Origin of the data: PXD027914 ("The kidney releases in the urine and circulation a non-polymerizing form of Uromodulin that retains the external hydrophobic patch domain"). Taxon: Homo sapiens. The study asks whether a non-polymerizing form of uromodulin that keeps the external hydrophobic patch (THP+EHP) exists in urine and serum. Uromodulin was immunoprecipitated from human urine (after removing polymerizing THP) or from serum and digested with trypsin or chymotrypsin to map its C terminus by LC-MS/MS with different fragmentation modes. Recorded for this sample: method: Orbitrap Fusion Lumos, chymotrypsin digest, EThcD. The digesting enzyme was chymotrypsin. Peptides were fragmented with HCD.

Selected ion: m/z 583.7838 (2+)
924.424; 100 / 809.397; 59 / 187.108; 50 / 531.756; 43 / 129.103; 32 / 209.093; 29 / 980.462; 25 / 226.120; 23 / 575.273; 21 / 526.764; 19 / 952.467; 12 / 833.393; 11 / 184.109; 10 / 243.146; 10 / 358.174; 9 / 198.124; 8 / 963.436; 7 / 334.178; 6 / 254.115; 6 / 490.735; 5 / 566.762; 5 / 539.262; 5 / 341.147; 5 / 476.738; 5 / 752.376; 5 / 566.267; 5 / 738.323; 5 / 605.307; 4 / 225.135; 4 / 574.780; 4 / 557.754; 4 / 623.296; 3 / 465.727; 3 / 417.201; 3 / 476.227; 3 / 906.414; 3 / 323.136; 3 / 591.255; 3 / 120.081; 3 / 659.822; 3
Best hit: NKDGFRDFPA
Certainty: 99%
Could also be: none in contention
Modifications: none
Monoisotopic mass: 1165.5516 Da
Error: +1.2 ppm
Intensity explained: 70%
Bonds covered: 8 of 9
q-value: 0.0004
From protein: Lysosomal alpha-glucosidase (GAA, P10253)
Species: Homo sapiens
Peptide ends: one end was not made by the enzyme
Identified fragments: 924.424 -> y8 | 809.397 -> y7 | 187.108 -> y2 | 980.462 -> b8 | 226.120 -> b2-NH3 | 575.273 -> parent-NH3^2+ | 526.764 -> y9^2+ | 952.467 -> a8 | 833.393 -> b7 | 243.146 -> b2 | 358.174 -> b3 | 963.436 -> b8-NH3 | 334.178 -> y3 | 490.735 -> b8^2+ | 539.262 -> b9^2+ | 341.147 -> b3-NH3 | 752.376 -> y6 | 605.307 -> y5 | 225.135 -> b2-H2O | 574.780 -> parent-H2O^2+ | 417.201 -> b7^2+ | 476.227 -> DGFR internal | 906.414 -> y8-H2O | 120.081 -> imm F